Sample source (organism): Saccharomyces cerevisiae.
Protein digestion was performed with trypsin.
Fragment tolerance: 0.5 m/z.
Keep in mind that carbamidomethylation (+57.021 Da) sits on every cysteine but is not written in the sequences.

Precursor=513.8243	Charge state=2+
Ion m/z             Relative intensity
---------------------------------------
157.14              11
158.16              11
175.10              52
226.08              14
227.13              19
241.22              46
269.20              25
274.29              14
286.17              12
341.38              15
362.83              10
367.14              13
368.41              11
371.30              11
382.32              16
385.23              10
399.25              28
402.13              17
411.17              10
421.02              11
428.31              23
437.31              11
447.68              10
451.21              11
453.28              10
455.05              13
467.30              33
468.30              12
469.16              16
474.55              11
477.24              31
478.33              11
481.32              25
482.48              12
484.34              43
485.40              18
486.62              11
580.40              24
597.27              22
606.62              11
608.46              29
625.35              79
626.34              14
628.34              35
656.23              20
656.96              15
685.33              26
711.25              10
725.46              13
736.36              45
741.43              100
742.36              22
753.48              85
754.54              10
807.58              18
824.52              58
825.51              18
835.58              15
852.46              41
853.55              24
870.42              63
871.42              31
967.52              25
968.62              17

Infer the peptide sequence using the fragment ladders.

With m/z 513.8243 and charge 2+, the precursor has a neutral mass of 1025.634 Da.

Stepping through the y ions from the C-terminus, beginning from water plus a proton (19.018):
y1 175.10: +156.08 = R
y3 402.13: +227.03 = perhaps A + R, or K/Q + V, or L/I + N (order unknown)
y5 628.34: +226.21 = perhaps E + P, or L/I + L/I (order unknown)
y6 741.43: +113.09 = L/I
y7 870.42: +128.99 = E
The gap from the last y ion to the whole peptide (MH+) is 156.22, which corresponds to R

Take a proton (1.007) as the start and read the b series from the N-terminus:
b2 286.17: +285.16 = perhaps E + R, or V + W (order unknown)
b3 399.25: +113.08 = L/I
b5 625.35: +226.10 = perhaps E + P, or L/I + L/I (order unknown)
b6 753.48: +128.13 = K/Q
b7 852.46: +98.98 = V
Interval from the last b ion to the full peptide (MH+ less H2O): 156.17 = R

The steps fix REL[gap 226.10](K/Q)VR, where a mass stands for residues that they leave open. L stands for leucine or isoleucine, which have the same mass.

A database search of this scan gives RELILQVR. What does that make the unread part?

- IL: calculated 226.168, observed 226.10
Whole peptide: calculated 1025.635 Da, measured 1025.634.

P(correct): 99%
Identified fragments: 175.10 -> y1 +R, 402.13 -> y3 +QV, 628.34 -> y5 +IL, 741.43 -> y6 +L, 870.42 -> y7 +E, 286.17 -> b2 +RE, 399.25 -> b3 +L, 625.35 -> b5 +IL, 753.48 -> b6 +Q, 852.46 -> b7 +V, 157.14 -> y1-H2O, 736.36 -> b6-NH3, 725.46 -> a6, 371.30 -> y6++ or a3, 626.34 -> b5 isotope, 742.36 -> y6 isotope, 754.54 -> b6 isotope, 853.55 -> b7 isotope, 871.42 -> y7 isotope